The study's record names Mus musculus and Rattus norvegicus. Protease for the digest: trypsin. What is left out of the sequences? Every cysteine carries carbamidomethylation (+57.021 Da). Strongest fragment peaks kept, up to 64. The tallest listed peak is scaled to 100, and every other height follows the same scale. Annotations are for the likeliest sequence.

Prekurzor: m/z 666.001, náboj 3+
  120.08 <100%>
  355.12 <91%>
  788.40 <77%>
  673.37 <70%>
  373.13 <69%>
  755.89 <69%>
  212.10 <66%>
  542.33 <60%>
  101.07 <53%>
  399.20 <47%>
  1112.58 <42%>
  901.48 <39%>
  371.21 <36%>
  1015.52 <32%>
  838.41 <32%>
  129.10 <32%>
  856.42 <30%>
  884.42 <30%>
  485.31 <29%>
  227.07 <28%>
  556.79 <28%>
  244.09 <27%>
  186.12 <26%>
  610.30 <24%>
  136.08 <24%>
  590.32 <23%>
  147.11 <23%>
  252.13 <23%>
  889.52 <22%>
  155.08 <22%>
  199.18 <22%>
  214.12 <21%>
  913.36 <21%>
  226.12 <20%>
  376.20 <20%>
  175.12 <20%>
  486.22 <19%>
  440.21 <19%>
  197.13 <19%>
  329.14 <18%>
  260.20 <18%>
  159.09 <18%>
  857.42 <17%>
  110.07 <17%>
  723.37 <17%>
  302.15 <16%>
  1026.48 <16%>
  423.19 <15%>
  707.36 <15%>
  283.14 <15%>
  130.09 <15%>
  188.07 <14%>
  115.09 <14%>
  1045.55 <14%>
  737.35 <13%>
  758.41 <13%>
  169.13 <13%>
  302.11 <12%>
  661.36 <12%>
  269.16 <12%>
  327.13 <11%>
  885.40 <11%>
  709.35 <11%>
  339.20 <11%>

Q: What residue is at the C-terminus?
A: The residue is lysine (K).

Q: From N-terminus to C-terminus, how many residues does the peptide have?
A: Its length is 18 residues.

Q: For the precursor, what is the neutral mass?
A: 1994.981 Da, where the mass equals 3 times (m/z − 1.00728).

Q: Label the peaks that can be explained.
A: [(120.08, "immonium F"), (355.12, "b3-18"), (788.40, "y7"), (673.37, "y6"), (373.13, "b3"), (755.89, "y14(2+)"), (212.10, "internal PN"), (542.33, "y5"), (101.07, "immonium Q"), (399.20, "internal PPGF"), (1112.58, "y10"), (901.48, "y8"), (1015.52, "y9"), (129.10, "y1-18"), (856.42, "a8"), (884.42, "b8"), (485.31, "y4"), (227.07, "b2-18"), (556.79, "y10(2+)"), (244.09, "internal DQ"), (610.30, "internal PPGFPN"), (147.11, "y1"), (252.13, "internal PPG"), (155.08, "internal PG"), (226.12, "internal PQ"), (486.22, "b4"), (440.21, "internal PNID"), (260.20, "y2"), (302.15, "internal PGF"), (707.36, "y13(2+)"), (283.14, "internal GPQ"), (130.09, "y1-17"), (737.35, "b7"), (709.35, "a7"), (339.20, "internal QLP")]

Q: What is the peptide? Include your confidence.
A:
1) EDQLPPGFPNIDMGPQLK, probability 99%

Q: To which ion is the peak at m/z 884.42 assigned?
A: What appears at m/z 884.42 is b8, namely the first 8 residues (EDQLPPGF), charge 1+.

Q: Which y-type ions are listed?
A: y1, y2, y4, y5, y6, y7, y8, y9, y10, y13 and y14.

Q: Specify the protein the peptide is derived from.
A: Receptor-type tyrosine-protein phosphatase S (Ptprs, B0V2N1, Mus musculus), residues 127 to 144; number of other genes with the same peptide: 4.